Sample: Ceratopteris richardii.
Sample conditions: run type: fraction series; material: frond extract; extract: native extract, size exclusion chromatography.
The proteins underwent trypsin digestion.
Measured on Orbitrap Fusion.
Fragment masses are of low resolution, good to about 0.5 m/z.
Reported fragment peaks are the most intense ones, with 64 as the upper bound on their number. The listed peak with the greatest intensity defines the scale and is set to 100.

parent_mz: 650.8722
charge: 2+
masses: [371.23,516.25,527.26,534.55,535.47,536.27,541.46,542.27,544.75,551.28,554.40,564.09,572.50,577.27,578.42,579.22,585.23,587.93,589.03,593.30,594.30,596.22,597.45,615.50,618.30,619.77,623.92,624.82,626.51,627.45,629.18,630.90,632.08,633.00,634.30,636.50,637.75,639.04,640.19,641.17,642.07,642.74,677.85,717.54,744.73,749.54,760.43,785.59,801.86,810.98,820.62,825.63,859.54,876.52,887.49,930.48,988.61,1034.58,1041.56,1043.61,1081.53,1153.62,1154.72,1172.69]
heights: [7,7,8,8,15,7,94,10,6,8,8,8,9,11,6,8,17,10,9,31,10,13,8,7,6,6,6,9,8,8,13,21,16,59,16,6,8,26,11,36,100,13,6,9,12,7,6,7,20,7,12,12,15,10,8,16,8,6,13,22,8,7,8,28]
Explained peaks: 541.46: b5; 542.27: b5 isotope; 642.07: prec-H2O^2; 760.43: y6; 859.54: y7; 930.48: y8; 1041.56: b9; 1043.61: y9; 1154.72: b10; 1172.69: y10
Proposed sequence: KELAVEIEELK [firm]
Matched intensity: 33%
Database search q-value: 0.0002
Species: Ceratopteris richardii